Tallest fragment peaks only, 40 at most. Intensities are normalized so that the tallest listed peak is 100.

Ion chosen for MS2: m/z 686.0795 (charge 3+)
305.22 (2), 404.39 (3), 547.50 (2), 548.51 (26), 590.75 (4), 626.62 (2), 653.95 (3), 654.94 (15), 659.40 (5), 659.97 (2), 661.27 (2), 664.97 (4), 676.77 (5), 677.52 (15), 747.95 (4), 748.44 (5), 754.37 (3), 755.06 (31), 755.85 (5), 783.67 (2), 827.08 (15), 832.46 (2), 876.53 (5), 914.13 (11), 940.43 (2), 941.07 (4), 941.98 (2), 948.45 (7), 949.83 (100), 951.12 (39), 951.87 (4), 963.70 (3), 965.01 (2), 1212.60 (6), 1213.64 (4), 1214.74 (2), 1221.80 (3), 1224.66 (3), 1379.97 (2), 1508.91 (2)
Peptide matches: {"(tmtpro)-VSADGAAK(tmtpro)AEPK(tmtpro)": "high"}
Mods: a TMTpro tag on the N-terminus, a TMTpro tag on K8 and a TMTpro tag on K12
Chemical formula: C72[13C]21H157N17[15N]6O27
Monoisotopic mass: 2055.2146 Da
Precursor error: +1.0 ppm
Cleavages seen: 7 of 11
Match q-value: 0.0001
Source protein: Non-histone chromosomal protein HMG-14 (Hmgn1, P18608)
Protein's organism: Mus musculus
Precursor neutral mass: 2055.217 Da
Ions assigned:
305.22 2 n/a
404.39 3 b1
547.50 2 n/a
548.51 26 y2
590.75 4 n/a
626.62 2 y6^2
653.95 3 n/a
654.94 15 b8^2
659.40 5 n/a
659.97 2 n/a
661.27 2 n/a
664.97 4 n/a
676.77 5 n/a
677.52 15 y3 or b4
747.95 4 y9^2
748.44 5 n/a
754.37 3 n/a
755.06 31 b10^2
755.85 5 n/a
783.67 2 y10^2
827.08 15 y11^2
832.46 2 n/a
876.53 5 b7
914.13 11 n/a
940.43 2 n/a
941.07 4 n/a
941.98 2 n/a
948.45 7 n/a
949.83 100 n/a
951.12 39 n/a
951.87 4 n/a
963.70 3 n/a
965.01 2 n/a
1212.60 6 n/a
1213.64 4 n/a
1214.74 2 n/a
1221.80 3 n/a
1224.66 3 n/a
1379.97 2 n/a
1508.91 2 b10

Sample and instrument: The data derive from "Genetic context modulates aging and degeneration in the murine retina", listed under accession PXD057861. The biological source of the sample is Mus musculus. Digestion of the proteins employed trypsin. MS/MS on Orbitrap Eclipse, fragmentation by CID. Expect fragment mass errors of up to 0.5 m/z.